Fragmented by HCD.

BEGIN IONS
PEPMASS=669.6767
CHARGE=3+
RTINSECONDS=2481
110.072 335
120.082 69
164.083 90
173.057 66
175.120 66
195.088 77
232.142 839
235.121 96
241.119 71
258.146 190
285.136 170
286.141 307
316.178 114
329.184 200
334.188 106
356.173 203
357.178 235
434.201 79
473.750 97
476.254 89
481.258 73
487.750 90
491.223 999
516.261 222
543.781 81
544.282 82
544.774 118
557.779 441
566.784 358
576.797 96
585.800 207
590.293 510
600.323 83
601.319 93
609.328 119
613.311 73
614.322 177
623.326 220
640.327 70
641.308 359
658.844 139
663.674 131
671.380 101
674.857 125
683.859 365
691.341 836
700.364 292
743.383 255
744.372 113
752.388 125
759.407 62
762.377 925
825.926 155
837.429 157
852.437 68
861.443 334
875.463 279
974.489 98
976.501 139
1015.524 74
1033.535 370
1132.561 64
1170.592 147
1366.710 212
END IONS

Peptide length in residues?
Peptide length = 20 residues.

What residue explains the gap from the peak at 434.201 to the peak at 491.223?
The residue matching the gap of 57.022 is glycine (G), residue mass 57.021.

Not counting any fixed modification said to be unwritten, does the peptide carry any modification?
Yes. To be listed: deamidation on N1.

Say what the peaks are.
y1 +R 175.120
y2 +G 232.142
y4 +SD 434.201
y5 +G 491.223
y6 +V 590.293
y7 +T 691.341
y8 +A 762.377
y9 +L 875.463
y11 +GT 1033.535
y12 +H 1170.592
y12++ 585.800
y14 +PV 1366.710
y14++ 683.859
y15++ +H 752.388
y16++ +F 825.926
y17++ +A 861.443
b2 +N[Deamidated]G 173.057
b3 +I 286.141
b4 +A 357.178
b6 +FH 641.308
b8 +PV 837.429
b9 +H 974.489
b9++ 487.750
b10++ +G 516.261
b11 +T 1132.561
b11++ 566.784
b12++ +L 623.326
b13++ +A 658.844
y8-H2O 744.372
y11-H2O 1015.524
y12-H2O++ 576.797
y14-H2O++ 674.857
y15-H2O++ 743.383
y17-H2O++ 852.437
b11-H2O++ 557.779
b12-H2O++ 614.322
b14-H2O++ 700.364
a3 258.146
a4 329.184
a6 613.311
prec-H2O+++ 663.674
int. HG 195.088
int. HP 235.121
int. FH 285.136
int. HPV 334.188
int. AFH 356.173
int. FHPV 481.258
imm(H) 110.072
imm(F) 120.082

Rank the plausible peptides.
N[Deamidated]GIAFHPVHGTLATVGSDGR
Reliability: secure

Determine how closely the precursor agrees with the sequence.
With a calculated m/z of 669.6729, the error comes to +5.6 ppm.

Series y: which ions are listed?
y1, y2, y4, y5, y6, y7, y8, y9, y11, y12, y14, y15, y16 and y17.

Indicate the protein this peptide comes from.
mRNA export factor RAE1 (RAE1, P78406), residues 277 to 296.